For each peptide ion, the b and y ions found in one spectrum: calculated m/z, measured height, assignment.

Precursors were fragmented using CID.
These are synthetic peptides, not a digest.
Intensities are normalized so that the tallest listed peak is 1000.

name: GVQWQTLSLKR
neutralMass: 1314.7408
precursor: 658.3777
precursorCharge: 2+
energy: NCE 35
peaks:
  - {mz: 285.1557, intensity: 257, assignment: "b3"}
  - {mz: 303.2139, intensity: 98, assignment: "y2"}
  - {mz: 359.2345, intensity: 16, assignment: "y6++"}
  - {mz: 416.2980, intensity: 154, assignment: "y3"}
  - {mz: 423.2638, intensity: 11, assignment: "y7++"}
  - {mz: 471.2350, intensity: 180, assignment: "b4"}
  - {mz: 503.3300, intensity: 578, assignment: "y4"}
  - {mz: 516.3035, intensity: 308, assignment: "y8++"}
  - {mz: 580.3328, intensity: 407, assignment: "y9++"}
  - {mz: 599.2936, intensity: 85, assignment: "b5"}
  - {mz: 616.4141, intensity: 388, assignment: "y5"}
  - {mz: 629.8669, intensity: 147, assignment: "y10++"}
  - {mz: 700.3413, intensity: 84, assignment: "b6"}
  - {mz: 717.4617, intensity: 1000, assignment: "y6"}
  - {mz: 813.4254, intensity: 67, assignment: "b7"}
  - {mz: 845.5203, intensity: 912, assignment: "y7"}
  - {mz: 900.4574, intensity: 32, assignment: "b8"}
  - {mz: 1013.5414, intensity: 94, assignment: "b9"}
  - {mz: 1031.5996, intensity: 919, assignment: "y8"}
  - {mz: 1141.6365, intensity: 21, assignment: "b10"}
  - {mz: 1159.6582, intensity: 111, assignment: "y9"}

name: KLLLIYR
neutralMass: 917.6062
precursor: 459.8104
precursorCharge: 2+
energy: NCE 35
peaks:
  - {mz: 175.1190, intensity: 31, assignment: "y1"}
  - {mz: 234.6808, intensity: 3, assignment: "b4++"}
  - {mz: 242.1863, intensity: 84, assignment: "b2"}
  - {mz: 282.6788, intensity: 2, assignment: "y4++"}
  - {mz: 291.2229, intensity: 1, assignment: "b5++"}
  - {mz: 338.1823, intensity: 186, assignment: "y2"}
  - {mz: 339.2209, intensity: 34, assignment: "y5++"}
  - {mz: 355.2704, intensity: 71, assignment: "b3"}
  - {mz: 395.7629, intensity: 3, assignment: "y6++"}
  - {mz: 451.2664, intensity: 1000, assignment: "y3"}
  - {mz: 468.3544, intensity: 62, assignment: "b4"}
  - {mz: 564.3504, intensity: 431, assignment: "y4"}
  - {mz: 581.4385, intensity: 53, assignment: "b5"}
  - {mz: 677.4344, intensity: 962, assignment: "y5"}
  - {mz: 744.5018, intensity: 27, assignment: "b6"}
  - {mz: 790.5186, intensity: 791, assignment: "y6"}

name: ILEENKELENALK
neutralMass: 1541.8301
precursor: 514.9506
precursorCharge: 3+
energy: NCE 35
peaks:
  - {mz: 147.1128, intensity: 1, assignment: "y1"}
  - {mz: 166.1206, intensity: 1, assignment: "y3++"}
  - {mz: 223.1421, intensity: 1, assignment: "y4++"}
  - {mz: 227.1754, intensity: 72, assignment: "b2"}
  - {mz: 260.1969, intensity: 2, assignment: "y2"}
  - {mz: 287.6634, intensity: 1, assignment: "y5++"}
  - {mz: 331.2340, intensity: 1, assignment: "y3"}
  - {mz: 344.2054, intensity: 4, assignment: "y6++"}
  - {mz: 356.2180, intensity: 8, assignment: "b3"}
  - {mz: 364.2029, intensity: 1, assignment: "b6++"}
  - {mz: 408.7267, intensity: 1, assignment: "y7++"}
  - {mz: 428.7242, intensity: 16, assignment: "b7++"}
  - {mz: 445.2769, intensity: 12, assignment: "y4"}
  - {mz: 472.7742, intensity: 3, assignment: "y8++"}
  - {mz: 485.2606, intensity: 13, assignment: "b4"}
  - {mz: 485.2662, intensity: 13, assignment: "b8++"}
  - {mz: 529.7957, intensity: 21, assignment: "y9++"}
  - {mz: 549.7875, intensity: 2, assignment: "b9++"}
  - {mz: 574.3195, intensity: 24, assignment: "y5"}
  - {mz: 594.3170, intensity: 33, assignment: "y10++"}
  - {mz: 599.3035, intensity: 2, assignment: "b5"}
  - {mz: 606.8090, intensity: 1, assignment: "b10++"}
  - {mz: 642.3275, intensity: 5, assignment: "b11++"}
  - {mz: 658.8383, intensity: 1000, assignment: "y11++"}
  - {mz: 687.4036, intensity: 19, assignment: "y6"}
  - {mz: 698.8696, intensity: 4, assignment: "b12++"}
  - {mz: 715.3803, intensity: 240, assignment: "y12++"}
  - {mz: 727.3985, intensity: 4, assignment: "b6"}
  - {mz: 816.4462, intensity: 7, assignment: "y7"}
  - {mz: 856.4411, intensity: 6, assignment: "b7"}
  - {mz: 944.5411, intensity: 1, assignment: "y8"}
  - {mz: 969.5251, intensity: 1, assignment: "b8"}
  - {mz: 1058.5841, intensity: 1, assignment: "y9"}
  - {mz: 1098.5677, intensity: 1, assignment: "b9"}
  - {mz: 1187.6266, intensity: 1, assignment: "y10"}
  - {mz: 1283.6478, intensity: 1, assignment: "b11"}